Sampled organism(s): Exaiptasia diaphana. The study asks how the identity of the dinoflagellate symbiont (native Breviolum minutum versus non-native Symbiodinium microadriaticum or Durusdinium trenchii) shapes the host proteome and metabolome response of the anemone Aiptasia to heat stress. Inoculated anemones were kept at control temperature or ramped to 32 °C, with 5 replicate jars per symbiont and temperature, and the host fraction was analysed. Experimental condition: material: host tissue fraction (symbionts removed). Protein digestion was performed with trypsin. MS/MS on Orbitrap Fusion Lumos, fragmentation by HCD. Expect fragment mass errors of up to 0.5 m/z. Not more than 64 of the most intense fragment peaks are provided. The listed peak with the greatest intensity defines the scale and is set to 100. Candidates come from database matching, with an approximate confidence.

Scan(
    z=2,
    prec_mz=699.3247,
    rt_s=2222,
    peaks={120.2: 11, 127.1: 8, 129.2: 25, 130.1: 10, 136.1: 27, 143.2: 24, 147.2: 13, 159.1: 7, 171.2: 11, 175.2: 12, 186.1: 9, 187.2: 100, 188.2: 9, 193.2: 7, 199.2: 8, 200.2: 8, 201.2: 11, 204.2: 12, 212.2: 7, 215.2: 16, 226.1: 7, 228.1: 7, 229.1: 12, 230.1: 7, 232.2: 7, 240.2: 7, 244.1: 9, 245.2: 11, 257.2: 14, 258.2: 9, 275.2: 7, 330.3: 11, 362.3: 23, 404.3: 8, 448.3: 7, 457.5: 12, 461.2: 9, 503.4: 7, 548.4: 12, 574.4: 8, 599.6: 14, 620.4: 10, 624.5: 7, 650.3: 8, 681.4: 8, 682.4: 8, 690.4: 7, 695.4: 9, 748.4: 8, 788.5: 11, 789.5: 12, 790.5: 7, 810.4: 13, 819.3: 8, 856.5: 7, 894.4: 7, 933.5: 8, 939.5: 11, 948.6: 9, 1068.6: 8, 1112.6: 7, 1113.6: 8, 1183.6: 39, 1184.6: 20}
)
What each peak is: 147.2 = y1 +K, 204.2 = y2 +G, 275.2 = y3 +A, 362.3 = y4 +S, 461.2 = y5 +V, 548.4 = y6 +S, 695.4 = y7 +F, 810.4 = y8 +D, 939.5 = y9 +E, 1068.6 = y10 +E, 1183.6 = y11 +D, 215.2 = b2 +TI, 330.3 = b3 +D, 129.2 = y1-H2O, 186.1 = y2-H2O, 257.2 = y3-H2O, 187.2 = a2, 690.4 = precursor-H2O++, 120.2 = Imm-F, 1184.6 = y11 M+1
First choice: TIDEEDFSVSAGK (secure, 99%)
Mods: none
Molecular formula: C59H92N14O25
Calculated mass: 1396.6358 Da
Precursor mass error: -0.7 ppm
Share of listed intensity explained: 47%
Bonds covered: 11 of 12
Species: Exaiptasia diaphana
Observed mass: 1396.635 Da
Order taken from the database: T1-I2